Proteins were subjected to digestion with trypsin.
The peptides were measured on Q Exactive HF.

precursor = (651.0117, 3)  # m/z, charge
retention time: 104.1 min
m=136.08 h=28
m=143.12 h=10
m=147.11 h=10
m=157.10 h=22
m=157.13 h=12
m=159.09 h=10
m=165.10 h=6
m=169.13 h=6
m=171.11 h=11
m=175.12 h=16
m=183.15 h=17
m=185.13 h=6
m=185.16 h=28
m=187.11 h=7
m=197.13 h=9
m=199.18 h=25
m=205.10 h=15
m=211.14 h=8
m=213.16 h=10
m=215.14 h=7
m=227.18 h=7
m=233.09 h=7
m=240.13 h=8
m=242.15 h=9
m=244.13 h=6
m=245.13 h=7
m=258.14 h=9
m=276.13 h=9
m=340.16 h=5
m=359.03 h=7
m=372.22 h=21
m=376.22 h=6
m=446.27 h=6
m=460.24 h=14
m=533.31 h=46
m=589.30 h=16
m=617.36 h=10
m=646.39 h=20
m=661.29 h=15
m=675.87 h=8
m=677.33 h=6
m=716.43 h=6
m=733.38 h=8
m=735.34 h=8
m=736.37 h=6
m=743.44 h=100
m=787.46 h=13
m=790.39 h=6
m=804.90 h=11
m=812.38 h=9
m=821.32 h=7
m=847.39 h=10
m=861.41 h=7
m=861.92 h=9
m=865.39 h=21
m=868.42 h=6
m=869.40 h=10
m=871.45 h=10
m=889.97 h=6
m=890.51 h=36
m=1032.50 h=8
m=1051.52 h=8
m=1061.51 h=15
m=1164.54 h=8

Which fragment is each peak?
136.08 = imm. Y; 143.12 = int AV-CO; 169.13 = int PV-CO; 171.11 = int AV; 175.12 = y1; 183.15 = int PI-CO; 197.13 = int PV; 211.14 = int PI; 215.14 = int LT; 240.13 = b2-H2O; 245.13 = int FP; 258.14 = b2; 372.22 = y7²⁺; 446.27 = y4; 533.31 = y5; 646.39 = y6; 743.44 = y7; 847.39 = b7-H2O; 865.39 = b7; 890.51 = y8; 1061.51 = b9

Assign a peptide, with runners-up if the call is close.
1. EKLTDDYPVFPISAVTR (high)

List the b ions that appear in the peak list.
b2, b7 and b9.

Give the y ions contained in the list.
y1, y4, y5, y6, y7 and y8.

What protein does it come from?
GTPase Obg (obgE, A0ABM5LZJ7), residues 298 to 314.

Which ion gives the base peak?
The peak at m/z 743.44 belongs to y7, i.e. the last 7 residues (PISAVTR), charge 1+.